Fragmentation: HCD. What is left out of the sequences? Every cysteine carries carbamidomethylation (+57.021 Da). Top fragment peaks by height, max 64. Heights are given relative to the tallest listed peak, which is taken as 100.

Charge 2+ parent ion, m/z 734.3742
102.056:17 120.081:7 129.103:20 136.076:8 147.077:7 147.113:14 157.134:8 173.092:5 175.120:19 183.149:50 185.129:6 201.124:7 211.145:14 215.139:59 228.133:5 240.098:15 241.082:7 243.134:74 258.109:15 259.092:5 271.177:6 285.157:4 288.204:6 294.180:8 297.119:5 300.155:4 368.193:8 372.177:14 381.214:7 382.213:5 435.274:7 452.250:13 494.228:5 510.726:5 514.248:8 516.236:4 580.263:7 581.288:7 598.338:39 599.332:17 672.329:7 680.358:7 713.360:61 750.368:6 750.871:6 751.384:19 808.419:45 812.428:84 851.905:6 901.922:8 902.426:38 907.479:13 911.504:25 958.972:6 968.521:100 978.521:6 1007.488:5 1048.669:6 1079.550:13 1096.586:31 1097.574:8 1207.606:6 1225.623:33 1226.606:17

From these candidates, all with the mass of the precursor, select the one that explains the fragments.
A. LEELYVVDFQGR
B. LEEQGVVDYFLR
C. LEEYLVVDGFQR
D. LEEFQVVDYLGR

B (LEEQGVVDYFLR). Matched b and y ion counts: 5 for A, 12 for B, 5 for C and 5 for D.

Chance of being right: 0.99
Labelled peaks:
ion	m/z
E immonium	102.056
F immonium	120.081
Y immonium	136.076
y(1)	175.120
a(2)	215.139
int EQ-H2O	240.098
int EE-H2O	241.082
b(2)	243.134
int EQ	258.109
int EE	259.092
y(2)-NH3	271.177
int QGV	285.157
y(2)	288.204
b(3)	372.177
y(3)	435.274
y(4)	598.338
y(5)	713.360
y(6)	812.428
y(7)	911.504
y(8)	968.521
y(9)-NH3	1079.550
y(9)	1096.586
y(10)-H2O	1207.606
y(10)	1225.623